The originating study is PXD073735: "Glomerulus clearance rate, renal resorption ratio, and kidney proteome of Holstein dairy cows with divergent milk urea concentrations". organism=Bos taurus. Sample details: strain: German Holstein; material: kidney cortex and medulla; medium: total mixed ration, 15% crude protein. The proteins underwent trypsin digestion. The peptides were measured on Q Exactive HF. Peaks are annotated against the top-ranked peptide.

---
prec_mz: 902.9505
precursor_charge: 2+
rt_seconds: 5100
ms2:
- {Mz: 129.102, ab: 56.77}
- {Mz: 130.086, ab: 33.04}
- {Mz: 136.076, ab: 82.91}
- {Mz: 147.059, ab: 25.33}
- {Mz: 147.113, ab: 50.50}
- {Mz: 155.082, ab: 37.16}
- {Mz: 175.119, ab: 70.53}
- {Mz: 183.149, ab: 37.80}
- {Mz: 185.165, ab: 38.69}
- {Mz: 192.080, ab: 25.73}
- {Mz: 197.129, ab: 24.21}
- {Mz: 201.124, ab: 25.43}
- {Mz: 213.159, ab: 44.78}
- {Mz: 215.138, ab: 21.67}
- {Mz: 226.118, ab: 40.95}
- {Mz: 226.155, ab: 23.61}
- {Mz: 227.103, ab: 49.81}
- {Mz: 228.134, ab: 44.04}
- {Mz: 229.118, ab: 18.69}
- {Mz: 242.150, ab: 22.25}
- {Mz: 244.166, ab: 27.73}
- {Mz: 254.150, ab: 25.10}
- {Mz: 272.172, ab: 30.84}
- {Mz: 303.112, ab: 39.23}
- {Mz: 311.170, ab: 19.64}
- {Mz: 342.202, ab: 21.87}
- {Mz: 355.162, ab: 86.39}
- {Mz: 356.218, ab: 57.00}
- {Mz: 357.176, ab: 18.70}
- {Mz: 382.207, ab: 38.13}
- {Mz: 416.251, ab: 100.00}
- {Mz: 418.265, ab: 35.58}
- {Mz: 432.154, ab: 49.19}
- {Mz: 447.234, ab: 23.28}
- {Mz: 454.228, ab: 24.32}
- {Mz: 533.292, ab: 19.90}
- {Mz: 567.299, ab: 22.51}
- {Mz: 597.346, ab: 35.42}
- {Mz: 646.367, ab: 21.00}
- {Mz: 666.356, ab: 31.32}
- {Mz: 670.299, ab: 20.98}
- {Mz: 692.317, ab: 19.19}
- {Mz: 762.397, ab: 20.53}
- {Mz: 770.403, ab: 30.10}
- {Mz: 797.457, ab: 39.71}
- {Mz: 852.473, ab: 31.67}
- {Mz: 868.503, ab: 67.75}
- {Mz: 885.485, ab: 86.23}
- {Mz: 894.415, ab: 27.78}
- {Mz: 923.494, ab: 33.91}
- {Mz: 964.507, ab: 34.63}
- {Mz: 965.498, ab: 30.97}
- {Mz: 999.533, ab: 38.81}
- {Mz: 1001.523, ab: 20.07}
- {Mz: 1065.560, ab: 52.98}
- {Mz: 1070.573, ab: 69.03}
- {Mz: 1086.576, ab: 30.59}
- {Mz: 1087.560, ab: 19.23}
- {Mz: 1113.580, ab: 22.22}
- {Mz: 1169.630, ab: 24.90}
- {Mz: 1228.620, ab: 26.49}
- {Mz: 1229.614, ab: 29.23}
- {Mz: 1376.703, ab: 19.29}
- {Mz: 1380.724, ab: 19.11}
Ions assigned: 147.113 = y1 | 447.234 = y3 | 885.485 = y7 | 1113.580 = y9 | 303.112 = b2 | 432.154 = b3 | 692.317 = b5 | 129.102 = y1-H2O | 130.086 = y1-NH3 | 147.059 = a1
Assignment: C[Propionamide]QEFLDLPEVINWK (70%)
Neutral mass: 1803.886 Da